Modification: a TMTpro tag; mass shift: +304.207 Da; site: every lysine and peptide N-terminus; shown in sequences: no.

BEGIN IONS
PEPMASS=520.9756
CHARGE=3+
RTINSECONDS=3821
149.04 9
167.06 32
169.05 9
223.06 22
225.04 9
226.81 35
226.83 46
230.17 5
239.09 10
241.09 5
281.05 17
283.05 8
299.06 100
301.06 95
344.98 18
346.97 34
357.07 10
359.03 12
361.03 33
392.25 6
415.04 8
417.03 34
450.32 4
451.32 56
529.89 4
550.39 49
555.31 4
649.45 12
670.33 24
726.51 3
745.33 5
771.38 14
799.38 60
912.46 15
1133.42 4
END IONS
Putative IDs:
- SYDEIVVK (confidence 0.99)
Chemical formula: C59[13C]14H119N11[15N]4O21
Error: -0.4 ppm
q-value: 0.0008
Organism: Bdellovibrio bacteriovorus
Neutral mass: 1559.905 Da
Order not shown by the fragments: none
Fragment ions: {"451.32": "y1", "550.39": "y2", "649.45": "y3", "392.25": "b1", "555.31": "b2", "670.33": "b3", "799.38": "b4", "912.46": "b5", "771.38": "a4"}

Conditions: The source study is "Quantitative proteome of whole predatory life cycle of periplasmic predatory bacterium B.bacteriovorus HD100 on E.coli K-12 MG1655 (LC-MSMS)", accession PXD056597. Species sampled: Bdellovibrio bacteriovorus HD100. Experimental condition: strain: HD100 and K-12 MG1655; material: cell pellet; genotype: wild type; medium: Ca/HEPES buffer. Enzymatic digestion was performed using trypsin. The measurements were made on Orbitrap Fusion Lumos.